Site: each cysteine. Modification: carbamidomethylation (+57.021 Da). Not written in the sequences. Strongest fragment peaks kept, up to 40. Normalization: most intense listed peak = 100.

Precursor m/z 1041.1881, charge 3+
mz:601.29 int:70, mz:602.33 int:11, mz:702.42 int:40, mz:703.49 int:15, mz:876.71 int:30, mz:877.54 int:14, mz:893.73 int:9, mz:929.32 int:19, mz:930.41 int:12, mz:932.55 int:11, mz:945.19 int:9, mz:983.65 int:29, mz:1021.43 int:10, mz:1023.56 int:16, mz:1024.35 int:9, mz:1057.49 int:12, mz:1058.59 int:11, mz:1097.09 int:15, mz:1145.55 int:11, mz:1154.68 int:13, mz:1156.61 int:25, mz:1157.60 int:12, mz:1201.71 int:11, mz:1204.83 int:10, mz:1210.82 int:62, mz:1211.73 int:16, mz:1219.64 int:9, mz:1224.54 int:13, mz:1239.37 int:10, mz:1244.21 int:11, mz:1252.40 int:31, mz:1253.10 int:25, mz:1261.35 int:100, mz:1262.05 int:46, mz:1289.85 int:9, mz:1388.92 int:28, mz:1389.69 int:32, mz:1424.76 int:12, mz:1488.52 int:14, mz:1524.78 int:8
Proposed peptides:
  AELEKDYM[Oxidation]IDWITNQVVQNITPDLEK (0.90)
Chemical formula: C138H217N33O47S
Mass error: +3.2 ppm
Share of listed intensity explained: 50%
Observed mass: 3120.542 Da
Fragment annotation: 601.29 y5; 702.42 y6; 1057.49 y9; 1156.61 y10; 1224.54 b10; 983.65 b16(2+); 1097.09 b18(2+); 1210.82 b20(2+); 1261.35 b21(2+); 1488.52 b25(2+); 1201.71 b20-H2O(2+); 602.33 y5 13C; 703.49 y6 13C; 1157.60 y10 13C

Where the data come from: The biological material was derived from Magallana gigas. Sample conditions: material: gill mitochondria; extract: phosphoprotein-enriched mitochondrial proteins. Proteins were subjected to digestion with trypsin. MS2 resolution: low (0.5 m/z tolerance).